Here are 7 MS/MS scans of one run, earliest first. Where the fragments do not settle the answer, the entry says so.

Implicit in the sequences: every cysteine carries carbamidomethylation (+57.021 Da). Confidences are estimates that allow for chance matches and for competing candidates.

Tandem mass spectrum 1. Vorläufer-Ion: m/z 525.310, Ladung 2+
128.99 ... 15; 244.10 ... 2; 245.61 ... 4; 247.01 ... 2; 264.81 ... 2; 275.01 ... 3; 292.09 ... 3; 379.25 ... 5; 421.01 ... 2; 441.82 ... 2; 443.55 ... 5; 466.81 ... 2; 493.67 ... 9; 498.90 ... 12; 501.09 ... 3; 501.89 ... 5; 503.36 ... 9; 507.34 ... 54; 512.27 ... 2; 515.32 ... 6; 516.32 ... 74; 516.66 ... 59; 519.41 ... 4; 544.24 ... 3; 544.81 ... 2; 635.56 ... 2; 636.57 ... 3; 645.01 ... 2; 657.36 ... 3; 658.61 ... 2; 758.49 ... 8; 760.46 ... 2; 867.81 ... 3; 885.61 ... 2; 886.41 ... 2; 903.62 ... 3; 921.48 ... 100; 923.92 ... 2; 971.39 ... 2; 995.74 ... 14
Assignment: KYTKPSTPK (0.85)
Bond coverage: 4 of 8; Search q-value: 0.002
Peaks accounted for: 128.99 = y1-H2O; 244.10 = y2; 275.01 = b2-NH3; 292.09 = b2; 503.36 = b4-H2O; 512.27 = y5-NH3; 516.32 = precursor-H2O^2; 657.36 = y6; 758.49 = y7; 885.61 = b8-H2O; 921.48 = y8

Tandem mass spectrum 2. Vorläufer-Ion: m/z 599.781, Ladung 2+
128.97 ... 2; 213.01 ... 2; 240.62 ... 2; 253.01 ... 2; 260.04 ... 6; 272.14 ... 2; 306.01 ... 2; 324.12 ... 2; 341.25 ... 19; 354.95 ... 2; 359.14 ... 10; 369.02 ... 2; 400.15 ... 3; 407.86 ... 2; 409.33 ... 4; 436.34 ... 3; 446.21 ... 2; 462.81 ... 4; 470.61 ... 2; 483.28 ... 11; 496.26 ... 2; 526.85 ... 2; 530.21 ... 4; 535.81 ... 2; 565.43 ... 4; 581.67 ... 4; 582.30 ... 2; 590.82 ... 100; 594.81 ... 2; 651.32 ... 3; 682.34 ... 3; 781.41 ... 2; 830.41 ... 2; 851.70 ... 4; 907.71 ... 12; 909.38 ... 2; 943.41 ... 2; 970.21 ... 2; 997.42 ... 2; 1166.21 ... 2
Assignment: EQCVWSHPR (0.75)
Peaks accounted for: 272.14 = y2; 400.15 = b3-H2O; 409.33 = y3; 590.82 = precursor-H2O^2; 682.34 = y5; 909.38 = b7-H2O

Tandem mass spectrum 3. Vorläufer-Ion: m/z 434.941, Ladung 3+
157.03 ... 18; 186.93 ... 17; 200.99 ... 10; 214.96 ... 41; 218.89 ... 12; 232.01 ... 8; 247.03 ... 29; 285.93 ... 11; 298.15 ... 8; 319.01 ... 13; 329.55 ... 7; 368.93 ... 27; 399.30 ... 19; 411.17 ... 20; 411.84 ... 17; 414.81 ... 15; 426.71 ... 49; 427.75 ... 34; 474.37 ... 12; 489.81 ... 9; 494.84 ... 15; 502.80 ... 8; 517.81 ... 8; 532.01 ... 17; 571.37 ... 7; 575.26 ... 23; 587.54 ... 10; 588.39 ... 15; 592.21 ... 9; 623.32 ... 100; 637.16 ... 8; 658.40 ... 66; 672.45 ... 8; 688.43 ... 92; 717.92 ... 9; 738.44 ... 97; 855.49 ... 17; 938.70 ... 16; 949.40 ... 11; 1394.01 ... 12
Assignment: no reliable match

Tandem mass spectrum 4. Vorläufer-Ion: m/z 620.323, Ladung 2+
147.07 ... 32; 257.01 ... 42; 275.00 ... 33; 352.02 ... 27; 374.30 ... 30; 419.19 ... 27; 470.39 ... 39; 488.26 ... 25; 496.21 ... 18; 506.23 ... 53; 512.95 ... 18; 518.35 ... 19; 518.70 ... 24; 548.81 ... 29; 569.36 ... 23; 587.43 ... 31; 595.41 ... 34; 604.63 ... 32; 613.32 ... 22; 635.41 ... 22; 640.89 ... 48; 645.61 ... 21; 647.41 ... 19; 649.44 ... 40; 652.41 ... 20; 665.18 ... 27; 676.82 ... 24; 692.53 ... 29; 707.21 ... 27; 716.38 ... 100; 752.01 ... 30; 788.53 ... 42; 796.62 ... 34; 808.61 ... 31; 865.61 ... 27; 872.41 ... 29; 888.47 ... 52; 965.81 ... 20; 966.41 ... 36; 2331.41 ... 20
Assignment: FGFTAENVVQK (0.98)
Bond coverage: 7 of 10; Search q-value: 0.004
Peaks accounted for: 147.07 = y1; 257.01 = y2-H2O; 275.00 = y2; 352.02 = b3; 374.30 = y3; 496.21 = a5; 506.23 = b5-H2O; 518.70 = y9^2; 569.36 = y5-H2O; 587.43 = y5; 635.41 = b6-H2O; 716.38 = y6; 888.47 = y8

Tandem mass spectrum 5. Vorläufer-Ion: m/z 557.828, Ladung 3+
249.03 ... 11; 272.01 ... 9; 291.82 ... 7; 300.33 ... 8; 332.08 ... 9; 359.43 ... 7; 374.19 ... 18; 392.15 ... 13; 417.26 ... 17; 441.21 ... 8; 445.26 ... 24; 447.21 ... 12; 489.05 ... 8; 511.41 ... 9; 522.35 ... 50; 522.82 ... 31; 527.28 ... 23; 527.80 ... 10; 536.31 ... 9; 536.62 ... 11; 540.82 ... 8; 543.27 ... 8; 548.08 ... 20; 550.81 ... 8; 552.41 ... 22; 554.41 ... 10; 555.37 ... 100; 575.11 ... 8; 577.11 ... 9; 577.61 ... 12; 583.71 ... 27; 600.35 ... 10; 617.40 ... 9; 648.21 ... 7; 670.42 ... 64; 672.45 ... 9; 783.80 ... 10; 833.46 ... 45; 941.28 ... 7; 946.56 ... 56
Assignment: no peptide assigned

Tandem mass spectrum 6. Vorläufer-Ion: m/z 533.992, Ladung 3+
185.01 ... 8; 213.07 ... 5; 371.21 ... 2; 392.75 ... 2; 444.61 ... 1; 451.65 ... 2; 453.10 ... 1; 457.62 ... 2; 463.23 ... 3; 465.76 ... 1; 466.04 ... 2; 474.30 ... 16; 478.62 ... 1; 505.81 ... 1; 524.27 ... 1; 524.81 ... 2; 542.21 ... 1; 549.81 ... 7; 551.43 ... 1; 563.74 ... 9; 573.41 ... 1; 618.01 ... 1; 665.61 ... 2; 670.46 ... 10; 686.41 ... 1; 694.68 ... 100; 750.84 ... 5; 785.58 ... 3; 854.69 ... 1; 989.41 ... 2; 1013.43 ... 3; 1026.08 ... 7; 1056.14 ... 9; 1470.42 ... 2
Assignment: VLKSEEVILLEKTV (0.75)
Peaks accounted for: 185.01 = a2; 213.07 = b2; 463.23 = y12^3; 686.41 = b6; 694.68 = y12^2; 750.84 = y13^2; 785.58 = b7

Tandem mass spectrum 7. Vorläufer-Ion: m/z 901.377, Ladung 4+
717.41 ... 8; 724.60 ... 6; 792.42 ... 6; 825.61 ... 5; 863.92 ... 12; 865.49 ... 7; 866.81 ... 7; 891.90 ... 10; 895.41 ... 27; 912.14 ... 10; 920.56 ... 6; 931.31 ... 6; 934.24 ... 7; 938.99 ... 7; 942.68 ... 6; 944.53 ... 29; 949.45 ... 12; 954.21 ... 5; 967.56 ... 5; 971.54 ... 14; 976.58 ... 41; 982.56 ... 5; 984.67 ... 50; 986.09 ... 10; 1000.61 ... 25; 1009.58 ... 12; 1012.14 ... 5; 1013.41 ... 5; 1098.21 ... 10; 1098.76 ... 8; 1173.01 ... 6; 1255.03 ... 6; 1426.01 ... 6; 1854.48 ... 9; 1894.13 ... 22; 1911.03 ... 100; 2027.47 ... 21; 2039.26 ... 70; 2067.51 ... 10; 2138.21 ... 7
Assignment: unknown

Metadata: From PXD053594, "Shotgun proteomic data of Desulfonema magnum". Derived from Desulfonema magnum str. Montpellier. Recorded for this sample: material: cells; medium: succinate; extract: whole-cell lysate, in-solution tryptic digest (shotgun). Proteolysis was carried out with trypsin. The mass spectrometer used for acquisition was Bruker Daltonics amaZon series. Fragment tolerance: 0.5 m/z.